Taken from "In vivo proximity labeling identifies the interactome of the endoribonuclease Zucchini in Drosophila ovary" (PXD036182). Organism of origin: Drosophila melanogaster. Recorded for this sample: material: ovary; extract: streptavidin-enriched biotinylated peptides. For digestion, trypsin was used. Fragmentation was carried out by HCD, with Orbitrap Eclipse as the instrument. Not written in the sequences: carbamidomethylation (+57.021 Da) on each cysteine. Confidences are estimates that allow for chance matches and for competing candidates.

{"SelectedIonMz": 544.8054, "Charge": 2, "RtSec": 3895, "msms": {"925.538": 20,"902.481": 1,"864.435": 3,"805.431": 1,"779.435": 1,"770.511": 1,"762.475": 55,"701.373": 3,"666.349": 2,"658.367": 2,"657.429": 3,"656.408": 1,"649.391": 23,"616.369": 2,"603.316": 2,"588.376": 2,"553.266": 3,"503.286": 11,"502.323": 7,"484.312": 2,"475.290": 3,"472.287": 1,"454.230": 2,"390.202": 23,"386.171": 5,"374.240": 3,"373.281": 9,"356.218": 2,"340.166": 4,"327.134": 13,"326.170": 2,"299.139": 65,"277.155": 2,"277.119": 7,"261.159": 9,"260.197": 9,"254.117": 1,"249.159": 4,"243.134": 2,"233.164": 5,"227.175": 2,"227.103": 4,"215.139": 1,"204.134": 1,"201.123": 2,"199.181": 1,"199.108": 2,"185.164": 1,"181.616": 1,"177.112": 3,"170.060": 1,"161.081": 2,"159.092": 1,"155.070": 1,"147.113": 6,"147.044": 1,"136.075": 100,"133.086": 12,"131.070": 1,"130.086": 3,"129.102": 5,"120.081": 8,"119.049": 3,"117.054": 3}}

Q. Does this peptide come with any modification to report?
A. No reportable modification.

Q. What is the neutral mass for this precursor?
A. Computed: 1087.596 Da. Method: (m/z − 1.00728) × 2.

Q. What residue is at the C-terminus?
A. Lysine, K.

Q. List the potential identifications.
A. YYLFELLK
Match confidence: 0.99

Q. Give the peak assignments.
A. 147.113 = y1; 260.197 = y2; 373.281 = y3; 502.323 = y4; 649.391 = y5; 762.475 = y6; 925.538 = y7; 327.134 = b2; 129.102 = y1-18; 130.086 = y1-17; 484.312 = y4-18; 299.139 = a2; 199.181 = internal-LL-28; 215.139 = internal-EL-28; 227.175 = internal-LL; 233.164 = internal-LF-28; 243.134 = internal-EL; 249.159 = internal-YL-28; 261.159 = internal-LF; 277.119 = internal-FE; 277.155 = internal-YL; 356.218 = internal-ELL; 390.202 = internal-LFE; 503.286 = internal-LFEL; 553.266 = internal-YLFE; 120.081 = Imm-F; 136.075 = Imm-Y